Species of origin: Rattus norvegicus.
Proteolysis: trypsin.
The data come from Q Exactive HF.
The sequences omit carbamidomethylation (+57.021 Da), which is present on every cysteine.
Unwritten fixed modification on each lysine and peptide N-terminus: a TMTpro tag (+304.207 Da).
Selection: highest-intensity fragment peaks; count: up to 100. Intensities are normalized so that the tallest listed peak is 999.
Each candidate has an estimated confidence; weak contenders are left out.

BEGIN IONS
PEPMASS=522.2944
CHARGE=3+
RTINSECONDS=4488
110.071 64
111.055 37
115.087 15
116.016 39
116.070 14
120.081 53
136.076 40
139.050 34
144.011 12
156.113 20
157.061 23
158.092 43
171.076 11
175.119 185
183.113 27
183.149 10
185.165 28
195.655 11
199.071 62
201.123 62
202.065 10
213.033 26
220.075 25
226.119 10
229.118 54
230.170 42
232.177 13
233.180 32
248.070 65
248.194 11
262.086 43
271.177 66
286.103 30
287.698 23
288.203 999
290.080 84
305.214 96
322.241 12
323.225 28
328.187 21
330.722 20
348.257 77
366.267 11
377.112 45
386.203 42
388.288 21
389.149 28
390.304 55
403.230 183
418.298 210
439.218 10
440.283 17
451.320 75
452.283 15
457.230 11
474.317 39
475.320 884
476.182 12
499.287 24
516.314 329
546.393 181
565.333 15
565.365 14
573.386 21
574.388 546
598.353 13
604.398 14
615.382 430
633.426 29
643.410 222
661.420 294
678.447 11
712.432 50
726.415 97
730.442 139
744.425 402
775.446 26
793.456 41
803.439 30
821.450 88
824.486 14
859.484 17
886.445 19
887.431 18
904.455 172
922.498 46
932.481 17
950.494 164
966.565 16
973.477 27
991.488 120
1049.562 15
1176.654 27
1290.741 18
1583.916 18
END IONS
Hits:
1. LGVSCEVIDLR (prob. 0.99)
Mods: only the fixed ones | Chemical formula: C61[13C]7H118N16[15N]2O21S | Calculated mass: 1563.8615 Da | Precursor error: -0.1 ppm | Intensity explained: 82% | From protein: 2-oxoisovalerate dehydrogenase subunit beta, mitochondrial (Bckdhb, P35738) | Location: 293-303 | Taxon: Rattus norvegicus | Precursor neutral mass: 1563.861 Da | Residues whose order the peaks leave open: none
Annotation: 158.092 [y1-17], 175.119 [y1], 201.123 [internal-EV-28], 220.075 [internal-SC-28], 229.118 [internal-EV], 248.070 [internal-SC], 262.086 [internal-CE-28], 271.177 [y2-17], 288.203 [y2], 290.080 [internal-CE], 305.214 [intact tag], 328.187 [internal-VID], 377.112 [internal-SCE], 386.203 [y3-17], 389.149 [internal-CEV], 390.304 [a1], 403.230 [y3], 418.298 [b1], 457.230 [internal-EVID], 475.320 [b2], 476.182 [internal-VSCE], 499.287 [y4-17], 516.314 [y4], 546.393 [a3], 574.388 [b3], 598.353 [y5-17], 615.382 [y5], 633.426 [a4], 643.410 [b4-18], 661.420 [b4], 726.415 [y6-18], 744.425 [y6], 793.456 [a5], 803.439 [b5-18], 821.450 [b5], 886.445 [y7-18], 887.431 [y7-17], 904.455 [y7], 922.498 [a6], 932.481 [b6-18], 950.494 [b6], 973.477 [y8-18], 991.488 [y8], 1049.562 [b7]